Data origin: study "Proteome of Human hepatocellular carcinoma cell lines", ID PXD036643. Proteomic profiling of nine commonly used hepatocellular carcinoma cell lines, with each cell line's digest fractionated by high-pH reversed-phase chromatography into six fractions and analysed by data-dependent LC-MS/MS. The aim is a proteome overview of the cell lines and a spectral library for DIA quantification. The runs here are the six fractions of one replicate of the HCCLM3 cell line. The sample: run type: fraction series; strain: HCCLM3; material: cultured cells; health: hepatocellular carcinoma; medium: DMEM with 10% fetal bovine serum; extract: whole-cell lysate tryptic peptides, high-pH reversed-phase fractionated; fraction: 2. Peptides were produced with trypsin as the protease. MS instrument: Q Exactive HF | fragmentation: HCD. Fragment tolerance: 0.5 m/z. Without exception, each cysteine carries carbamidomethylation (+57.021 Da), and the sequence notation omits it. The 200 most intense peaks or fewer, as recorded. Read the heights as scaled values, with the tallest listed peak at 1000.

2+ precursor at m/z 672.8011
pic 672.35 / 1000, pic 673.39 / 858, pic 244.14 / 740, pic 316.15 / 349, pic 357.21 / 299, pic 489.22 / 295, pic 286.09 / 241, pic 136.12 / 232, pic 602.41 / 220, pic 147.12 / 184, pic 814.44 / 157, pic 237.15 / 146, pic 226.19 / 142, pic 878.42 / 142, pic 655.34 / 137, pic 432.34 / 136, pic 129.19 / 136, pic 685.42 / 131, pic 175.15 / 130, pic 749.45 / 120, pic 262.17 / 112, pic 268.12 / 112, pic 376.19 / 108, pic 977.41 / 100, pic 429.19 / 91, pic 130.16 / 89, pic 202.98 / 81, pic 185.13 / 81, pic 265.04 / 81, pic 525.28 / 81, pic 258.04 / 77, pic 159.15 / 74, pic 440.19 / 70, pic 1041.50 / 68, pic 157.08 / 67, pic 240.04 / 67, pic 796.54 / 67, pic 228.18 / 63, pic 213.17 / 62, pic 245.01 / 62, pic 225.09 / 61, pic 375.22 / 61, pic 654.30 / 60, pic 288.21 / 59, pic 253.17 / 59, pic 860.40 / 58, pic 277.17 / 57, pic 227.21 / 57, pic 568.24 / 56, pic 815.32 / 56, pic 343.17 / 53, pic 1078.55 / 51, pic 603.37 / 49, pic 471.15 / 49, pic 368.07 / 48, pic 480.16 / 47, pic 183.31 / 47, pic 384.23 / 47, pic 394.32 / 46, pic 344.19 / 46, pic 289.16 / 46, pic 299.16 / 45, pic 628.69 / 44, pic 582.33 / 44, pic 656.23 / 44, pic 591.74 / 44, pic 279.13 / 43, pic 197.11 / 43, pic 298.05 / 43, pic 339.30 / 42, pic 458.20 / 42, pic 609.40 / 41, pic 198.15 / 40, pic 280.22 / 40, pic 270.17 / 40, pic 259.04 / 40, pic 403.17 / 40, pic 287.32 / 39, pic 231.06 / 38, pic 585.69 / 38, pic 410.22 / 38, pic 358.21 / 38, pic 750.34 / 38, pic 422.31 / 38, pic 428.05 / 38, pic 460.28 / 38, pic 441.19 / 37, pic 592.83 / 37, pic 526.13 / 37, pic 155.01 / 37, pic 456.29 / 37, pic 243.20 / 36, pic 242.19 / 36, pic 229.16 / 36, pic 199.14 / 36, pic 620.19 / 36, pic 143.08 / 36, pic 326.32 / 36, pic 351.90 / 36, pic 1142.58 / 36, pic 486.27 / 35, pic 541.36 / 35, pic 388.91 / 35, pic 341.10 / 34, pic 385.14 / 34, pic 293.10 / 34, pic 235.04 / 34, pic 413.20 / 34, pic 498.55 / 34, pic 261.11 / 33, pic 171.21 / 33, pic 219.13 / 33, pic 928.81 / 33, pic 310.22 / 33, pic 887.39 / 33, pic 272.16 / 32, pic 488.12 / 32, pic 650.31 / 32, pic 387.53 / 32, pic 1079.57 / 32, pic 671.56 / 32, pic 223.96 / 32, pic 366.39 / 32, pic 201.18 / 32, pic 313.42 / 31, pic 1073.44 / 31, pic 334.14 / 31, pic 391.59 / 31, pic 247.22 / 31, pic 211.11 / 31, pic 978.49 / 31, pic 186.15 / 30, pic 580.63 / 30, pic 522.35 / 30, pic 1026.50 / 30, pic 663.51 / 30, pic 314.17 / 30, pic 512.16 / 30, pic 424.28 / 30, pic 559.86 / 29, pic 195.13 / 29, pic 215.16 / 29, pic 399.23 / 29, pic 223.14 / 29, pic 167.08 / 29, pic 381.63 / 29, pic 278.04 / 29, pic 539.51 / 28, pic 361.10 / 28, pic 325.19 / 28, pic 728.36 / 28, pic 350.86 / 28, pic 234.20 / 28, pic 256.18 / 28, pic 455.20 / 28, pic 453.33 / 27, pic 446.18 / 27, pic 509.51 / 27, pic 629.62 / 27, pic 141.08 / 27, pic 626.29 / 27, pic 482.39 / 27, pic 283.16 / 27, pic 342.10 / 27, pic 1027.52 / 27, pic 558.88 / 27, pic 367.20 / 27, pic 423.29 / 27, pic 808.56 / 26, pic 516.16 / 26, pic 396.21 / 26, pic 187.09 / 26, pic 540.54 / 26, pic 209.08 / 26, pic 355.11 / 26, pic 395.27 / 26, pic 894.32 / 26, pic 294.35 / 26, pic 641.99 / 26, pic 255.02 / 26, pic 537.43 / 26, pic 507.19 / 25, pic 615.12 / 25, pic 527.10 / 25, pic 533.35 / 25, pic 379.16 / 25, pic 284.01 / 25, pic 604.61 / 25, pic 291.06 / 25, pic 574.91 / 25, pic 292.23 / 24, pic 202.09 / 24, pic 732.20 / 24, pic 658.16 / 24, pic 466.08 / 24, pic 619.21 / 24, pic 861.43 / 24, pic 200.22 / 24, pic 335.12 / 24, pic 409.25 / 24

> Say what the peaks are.
y1 (147.12); y2 (262.17); y3 (375.22); y4 (432.34); y5 (489.22); y6 (602.41); y7 (749.45); y8 (878.42); y9 (1041.50); y10 (1142.58); b2 (202.98); y1-18 (129.19); y2-18 (244.14); y3-18 (357.21); b2-18 (185.13); b3-18 (286.09); a2 (175.15); a5 (568.24); Imm-Y (136.12); y6 M+1 (603.37); y7 M+1 (750.34)

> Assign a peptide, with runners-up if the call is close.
{"DSTYEM[Oxidation]IGGLDK": "99%"}

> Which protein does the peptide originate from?
26S proteasome regulatory subunit 8 (PSMC5, P62195), residues 145 to 156.

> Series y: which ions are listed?
y1, y2, y3, y4, y5, y6, y7, y8, y9 and y10.

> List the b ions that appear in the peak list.
b2.

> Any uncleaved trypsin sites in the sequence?
It has none.